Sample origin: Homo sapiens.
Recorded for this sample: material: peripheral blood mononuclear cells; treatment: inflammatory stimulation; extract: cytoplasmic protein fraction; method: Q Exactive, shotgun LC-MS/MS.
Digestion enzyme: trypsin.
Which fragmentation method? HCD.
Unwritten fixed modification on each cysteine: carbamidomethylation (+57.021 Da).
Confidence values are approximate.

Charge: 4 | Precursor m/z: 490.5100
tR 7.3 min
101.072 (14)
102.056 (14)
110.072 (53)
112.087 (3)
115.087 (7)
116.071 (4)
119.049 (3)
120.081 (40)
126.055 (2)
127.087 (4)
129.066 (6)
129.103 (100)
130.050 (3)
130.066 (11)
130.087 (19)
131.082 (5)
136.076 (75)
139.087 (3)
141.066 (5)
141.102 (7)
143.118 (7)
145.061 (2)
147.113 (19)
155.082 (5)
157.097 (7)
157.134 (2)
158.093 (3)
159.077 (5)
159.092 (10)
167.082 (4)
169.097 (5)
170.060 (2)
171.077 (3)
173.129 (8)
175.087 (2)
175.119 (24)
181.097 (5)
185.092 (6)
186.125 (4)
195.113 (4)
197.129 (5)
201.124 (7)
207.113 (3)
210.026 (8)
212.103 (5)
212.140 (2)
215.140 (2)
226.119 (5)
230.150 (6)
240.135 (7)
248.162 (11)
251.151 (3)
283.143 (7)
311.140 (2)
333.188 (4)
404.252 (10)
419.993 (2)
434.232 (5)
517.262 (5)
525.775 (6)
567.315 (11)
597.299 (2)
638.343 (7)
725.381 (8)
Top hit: KGVHQKEGWPSSAYGVTK
Confidence in the match: 0.90
Formula: C88H135N25O26 | Monoisotopic mass: 1958.0010 Da | Precursor mass error: +5.0 ppm | Intensity explained: 60% | From protein: Carbonyl reductase [NADPH] 1 (CBR1, P16152) | Location: 181-198 | Taxon: Homo sapiens | Neutral mass: 1958.011 Da | Order not fixed by the main ion series: K1-G2, V3-W9, P10-S11, G15-V16
Fragment ions: 101.072 [Imm-Q] | 102.056 [Imm-E] | 110.072 [Imm-H] | 116.071 [y2-17^2] | 129.103 [y1-18] | 130.087 [y1-17] | 136.076 [Imm-Y] | 147.113 [y1] | 159.092 [Imm-W] | 169.097 [b2-17] | 186.125 [b2] | 230.150 [y2-18] | 248.162 [y2] | 404.252 [y4] | 517.262 [b9-17^2] | 525.775 [b9^2] | 567.315 [y5] | 638.343 [y6] | 725.381 [y7]